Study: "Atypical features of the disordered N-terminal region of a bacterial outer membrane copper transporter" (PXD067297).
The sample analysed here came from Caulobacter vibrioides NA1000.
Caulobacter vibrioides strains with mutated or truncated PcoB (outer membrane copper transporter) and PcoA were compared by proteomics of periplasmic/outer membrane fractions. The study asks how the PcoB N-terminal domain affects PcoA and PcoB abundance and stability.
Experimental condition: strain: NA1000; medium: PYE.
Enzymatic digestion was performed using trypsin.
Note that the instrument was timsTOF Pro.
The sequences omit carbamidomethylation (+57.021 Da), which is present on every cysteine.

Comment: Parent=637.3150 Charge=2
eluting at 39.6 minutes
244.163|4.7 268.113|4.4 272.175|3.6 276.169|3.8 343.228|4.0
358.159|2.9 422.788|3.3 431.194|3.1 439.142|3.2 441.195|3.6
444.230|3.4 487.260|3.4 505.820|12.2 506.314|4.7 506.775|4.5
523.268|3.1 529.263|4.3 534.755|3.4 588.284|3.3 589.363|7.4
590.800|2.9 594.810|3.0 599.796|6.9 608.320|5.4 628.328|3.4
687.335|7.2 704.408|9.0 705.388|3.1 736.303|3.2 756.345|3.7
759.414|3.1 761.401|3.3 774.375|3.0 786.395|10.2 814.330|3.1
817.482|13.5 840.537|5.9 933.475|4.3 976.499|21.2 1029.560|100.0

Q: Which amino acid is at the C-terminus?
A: K, lysine.

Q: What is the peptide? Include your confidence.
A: EDPDLDFVVPK, very high, 99%

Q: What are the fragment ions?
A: y2 +PK (244.163) | y3 +V (343.228) | y5 +FV (589.363) | y6 +D (704.408) | y7 +L (817.482) | y9 +PD (1029.560) | y9-NH3^2 (506.775) | b4-H2O (439.142) | b7-H2O (814.330) | DPDL internal (441.195) | PDLDFV internal (687.335)